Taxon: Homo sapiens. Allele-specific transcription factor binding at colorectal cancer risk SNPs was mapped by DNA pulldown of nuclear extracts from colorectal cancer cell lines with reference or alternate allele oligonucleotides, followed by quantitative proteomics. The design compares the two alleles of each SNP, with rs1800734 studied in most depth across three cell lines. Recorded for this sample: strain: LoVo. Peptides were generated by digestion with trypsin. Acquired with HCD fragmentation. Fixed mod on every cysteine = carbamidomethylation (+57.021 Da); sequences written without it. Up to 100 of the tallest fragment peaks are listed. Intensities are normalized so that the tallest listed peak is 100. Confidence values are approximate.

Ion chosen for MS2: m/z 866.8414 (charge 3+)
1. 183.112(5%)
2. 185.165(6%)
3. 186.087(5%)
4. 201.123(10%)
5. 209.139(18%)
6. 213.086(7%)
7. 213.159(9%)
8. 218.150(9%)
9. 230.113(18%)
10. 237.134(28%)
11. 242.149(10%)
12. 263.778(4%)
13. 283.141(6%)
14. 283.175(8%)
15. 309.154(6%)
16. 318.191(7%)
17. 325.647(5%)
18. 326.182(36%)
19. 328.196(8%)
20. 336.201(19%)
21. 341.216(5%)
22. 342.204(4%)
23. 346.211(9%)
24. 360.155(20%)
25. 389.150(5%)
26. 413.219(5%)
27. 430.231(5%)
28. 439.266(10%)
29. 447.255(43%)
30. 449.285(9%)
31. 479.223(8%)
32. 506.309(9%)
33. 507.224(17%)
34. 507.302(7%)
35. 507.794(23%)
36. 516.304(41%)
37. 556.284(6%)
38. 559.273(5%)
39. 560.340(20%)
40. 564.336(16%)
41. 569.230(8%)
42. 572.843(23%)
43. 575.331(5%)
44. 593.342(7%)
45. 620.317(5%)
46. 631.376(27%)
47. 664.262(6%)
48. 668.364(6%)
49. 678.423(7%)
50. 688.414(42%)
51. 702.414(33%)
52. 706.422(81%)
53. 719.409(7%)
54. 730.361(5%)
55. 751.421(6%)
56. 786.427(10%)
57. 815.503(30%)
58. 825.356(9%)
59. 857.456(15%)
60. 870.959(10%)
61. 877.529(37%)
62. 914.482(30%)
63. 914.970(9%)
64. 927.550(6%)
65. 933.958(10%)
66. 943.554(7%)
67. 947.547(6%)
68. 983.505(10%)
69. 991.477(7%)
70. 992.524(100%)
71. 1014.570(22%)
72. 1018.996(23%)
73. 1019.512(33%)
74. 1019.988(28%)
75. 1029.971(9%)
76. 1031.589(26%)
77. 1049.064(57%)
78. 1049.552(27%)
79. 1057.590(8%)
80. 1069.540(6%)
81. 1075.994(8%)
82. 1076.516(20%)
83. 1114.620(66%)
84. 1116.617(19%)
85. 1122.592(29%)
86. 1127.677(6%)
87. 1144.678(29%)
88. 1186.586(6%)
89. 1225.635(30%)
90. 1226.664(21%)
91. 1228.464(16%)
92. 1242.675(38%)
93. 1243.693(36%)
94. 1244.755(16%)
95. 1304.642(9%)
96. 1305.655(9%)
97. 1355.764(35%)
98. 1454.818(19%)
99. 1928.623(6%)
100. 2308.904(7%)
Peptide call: HVVLGSLPGK(+43.01)IVLQGNQLAALTQAK
Confidence: 99%
Mods: carbamylation on K10 | Intensity explained: 53% | Bond coverage: 20 of 24 | Protein's organism: Homo sapiens | Precursor neutral mass: 2597.502 Da
Fragment matches: 218.15 -> y2; 346.21 -> y3; 447.26 -> y4; 560.34 -> y5; 631.38 -> y6; 702.41 -> y7; 815.50 -> y8; 943.55 -> y9; 1057.59 -> y10; 1114.62 -> y11; 1242.68 -> y12; 1355.76 -> y13; 1454.82 -> y14; 237.13 -> b2; 336.20 -> b3; 449.29 -> b4; 506.31 -> b5; 593.34 -> b6; 706.42 -> b7; 1031.59 -> b10; 516.30 -> b10^2; 1144.68 -> b11; 572.84 -> b11^2; 201.12 -> y2-17; 328.20 -> y3-18; 430.23 -> y4-17; 1225.64 -> y12-17; 719.41 -> y14-17^2; 318.19 -> b3-18; 575.33 -> b6-18; 688.41 -> b7-18; 1014.57 -> b10-17; 507.30 -> b10-18^2; 507.79 -> b10-17^2; 564.34 -> b11-17^2; 209.14 -> a2; 185.17 -> VL-28 internal; 186.09 -> QG internal; 213.16 -> VL internal; 230.11 -> TQ internal; 242.15 -> LQ internal; 326.18 -> PGK(+43.01) internal; 341.22 -> VLQ internal; 439.27 -> LPGK(+43.01) internal